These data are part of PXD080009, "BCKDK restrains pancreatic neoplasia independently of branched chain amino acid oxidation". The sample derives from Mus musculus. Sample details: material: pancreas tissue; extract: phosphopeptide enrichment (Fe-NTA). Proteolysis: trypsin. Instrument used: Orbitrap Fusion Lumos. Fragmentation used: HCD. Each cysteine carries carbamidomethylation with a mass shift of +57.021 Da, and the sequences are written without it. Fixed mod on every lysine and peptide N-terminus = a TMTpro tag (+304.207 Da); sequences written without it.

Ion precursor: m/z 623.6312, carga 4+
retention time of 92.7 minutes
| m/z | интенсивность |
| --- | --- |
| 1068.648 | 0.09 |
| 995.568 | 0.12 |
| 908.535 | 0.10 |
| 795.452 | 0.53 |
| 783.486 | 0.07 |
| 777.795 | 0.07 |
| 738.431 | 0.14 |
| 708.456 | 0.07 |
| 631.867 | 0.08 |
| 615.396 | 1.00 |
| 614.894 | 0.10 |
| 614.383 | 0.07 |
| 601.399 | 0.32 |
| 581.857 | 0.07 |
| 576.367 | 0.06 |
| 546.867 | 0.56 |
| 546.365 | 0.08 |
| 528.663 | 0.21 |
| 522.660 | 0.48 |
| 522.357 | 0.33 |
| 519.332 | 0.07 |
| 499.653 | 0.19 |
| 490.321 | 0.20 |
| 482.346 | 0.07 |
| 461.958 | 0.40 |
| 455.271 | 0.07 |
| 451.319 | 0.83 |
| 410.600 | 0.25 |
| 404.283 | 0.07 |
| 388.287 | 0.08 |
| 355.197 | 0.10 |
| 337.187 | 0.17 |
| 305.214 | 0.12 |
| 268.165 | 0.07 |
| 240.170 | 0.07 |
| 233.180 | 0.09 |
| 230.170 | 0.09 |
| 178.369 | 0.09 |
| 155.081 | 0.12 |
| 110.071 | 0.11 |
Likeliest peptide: IKIEHPGLSIGDTAK
P(correct): 0.99
Competing matches: nothing close
Chemical formula: C94[13C]21H194N22[15N]6O31
Intensity explained: 69%
Bonds covered: 10 of 14
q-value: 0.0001
Protein match: High mobility group protein B2 (Hmgb2, P30681)
Protein positions: 113-127
Organism: Mus musculus
Order taken from the database: I1-I3, P6-G7, D12-T13
Matched peaks:
110.071: imm. H
155.081: internal-PG
268.165: internal-PGL
305.214: whole tag
355.197: internal-PGLS
410.600: b5+++
451.319: y1
461.958: b7+++
482.346: b3++
499.653: b8+++
522.357: y2
528.663: b9+++
546.867: b4++
615.396: b5++
631.867: y10++
738.431: y4
783.486: b9-H2O++
795.452: y5
908.535: y6
995.568: y7